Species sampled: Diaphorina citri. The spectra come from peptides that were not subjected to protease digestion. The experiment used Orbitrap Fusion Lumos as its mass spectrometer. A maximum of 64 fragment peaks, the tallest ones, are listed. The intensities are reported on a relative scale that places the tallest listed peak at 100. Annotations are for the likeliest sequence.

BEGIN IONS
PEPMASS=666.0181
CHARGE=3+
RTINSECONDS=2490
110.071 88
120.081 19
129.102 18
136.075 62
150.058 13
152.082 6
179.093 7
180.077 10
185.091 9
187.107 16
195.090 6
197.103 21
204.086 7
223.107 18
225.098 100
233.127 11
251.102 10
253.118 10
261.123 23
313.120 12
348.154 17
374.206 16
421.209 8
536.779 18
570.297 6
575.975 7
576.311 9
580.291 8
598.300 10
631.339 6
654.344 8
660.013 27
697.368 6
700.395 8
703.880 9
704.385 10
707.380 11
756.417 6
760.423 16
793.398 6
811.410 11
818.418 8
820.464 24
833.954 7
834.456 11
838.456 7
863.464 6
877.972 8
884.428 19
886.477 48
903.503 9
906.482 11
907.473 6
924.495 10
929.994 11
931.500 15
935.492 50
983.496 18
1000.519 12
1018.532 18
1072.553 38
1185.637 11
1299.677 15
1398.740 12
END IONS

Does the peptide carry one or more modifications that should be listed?
No reportable modification.

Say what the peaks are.
110.071 (H immonium), 120.081 (F immonium), 136.075 (Y immonium), 185.091 (SP internal), 197.103 (a2), 225.098 (b2), 233.127 (PY-CO internal), 253.118 (y2), 261.123 (PY internal), 348.154 (SPY internal), 374.206 (PYI internal), 536.779 (y9²⁺), 576.311 (y5-NH3), 580.291 (b5-H2O), 598.300 (b5), 660.013 (precursor-H2O³⁺), 697.368 (b6), 707.380 (y6), 756.417 (y13²⁺), 793.398 (b7-H2O), 811.410 (b7), 820.464 (y7), 863.464 (b15-H2O²⁺), 877.972 (y15-NH3²⁺), 886.477 (y15²⁺), 906.482 (b8-H2O), 907.473 (b8-NH3), 924.495 (b8), 929.994 (y16²⁺), 935.492 (y8), 1072.553 (y9), 1185.637 (y10), 1299.677 (y11), 1398.740 (y12)

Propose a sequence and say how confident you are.
HSPYIVNLHDINRAIFS
Reliability: high, 99%